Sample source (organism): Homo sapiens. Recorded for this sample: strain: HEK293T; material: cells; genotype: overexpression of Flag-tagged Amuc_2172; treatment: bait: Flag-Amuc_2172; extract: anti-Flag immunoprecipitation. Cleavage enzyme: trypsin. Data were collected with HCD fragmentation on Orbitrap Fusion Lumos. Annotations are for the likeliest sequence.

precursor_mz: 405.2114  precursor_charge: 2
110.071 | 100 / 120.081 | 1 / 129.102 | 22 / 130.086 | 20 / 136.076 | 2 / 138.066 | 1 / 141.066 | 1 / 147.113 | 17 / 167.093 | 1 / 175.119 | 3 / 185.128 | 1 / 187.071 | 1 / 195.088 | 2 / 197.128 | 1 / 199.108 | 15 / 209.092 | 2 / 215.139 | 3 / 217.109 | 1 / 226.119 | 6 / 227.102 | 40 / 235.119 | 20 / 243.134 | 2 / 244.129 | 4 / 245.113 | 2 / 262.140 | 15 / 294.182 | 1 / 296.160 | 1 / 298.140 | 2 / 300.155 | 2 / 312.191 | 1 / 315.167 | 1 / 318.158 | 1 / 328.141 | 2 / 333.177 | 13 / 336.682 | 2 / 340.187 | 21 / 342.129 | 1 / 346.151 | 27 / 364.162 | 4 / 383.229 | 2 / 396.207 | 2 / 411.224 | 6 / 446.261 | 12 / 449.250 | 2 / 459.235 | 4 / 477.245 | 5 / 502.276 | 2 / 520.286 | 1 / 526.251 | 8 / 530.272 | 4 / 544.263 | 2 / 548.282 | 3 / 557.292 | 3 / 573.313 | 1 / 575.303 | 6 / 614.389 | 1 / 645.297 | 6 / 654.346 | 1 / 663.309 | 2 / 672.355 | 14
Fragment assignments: 147.113 -> y1 +K, 262.140 -> y2 +D, 333.177 -> y3 +A, 446.261 -> y4 +L, 575.303 -> y5 +E, 672.355 -> y6 +P, 336.682 -> y6++, 235.119 -> b2 +HP, 364.162 -> b3 +E, 477.245 -> b4 +L, 548.282 -> b5 +A, 663.309 -> b6 +D, 129.102 -> y1-H2O, 130.086 -> y1-NH3, 244.129 -> y2-H2O, 245.113 -> y2-NH3, 315.167 -> y3-H2O, 557.292 -> y5-H2O, 654.346 -> y6-H2O, 217.109 -> b2-H2O, 346.151 -> b3-H2O, 459.235 -> b4-H2O, 530.272 -> b5-H2O, 645.297 -> b6-H2O, 449.250 -> a4, 520.286 -> a5, 396.207 -> precursor-H2O++, 185.128 -> int LA, 187.071 -> int AD, 199.108 -> int PE-CO, 209.092 -> int PE-H2O, 215.139 -> int EL-CO, 227.102 -> int PE, 243.134 -> int EL, 300.155 -> int LAD, 340.187 -> int PEL, 411.224 -> int PELA, 526.251 -> int PELAD, 110.071 -> H immonium
Putative IDs:
1) HPELADK (prob. 0.99)
Modifications: none; Theoretical neutral mass: 808.4079 Da; Error: +0.4 ppm; Intensity explained: 92%; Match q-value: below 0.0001; Observed mass: 808.408 Da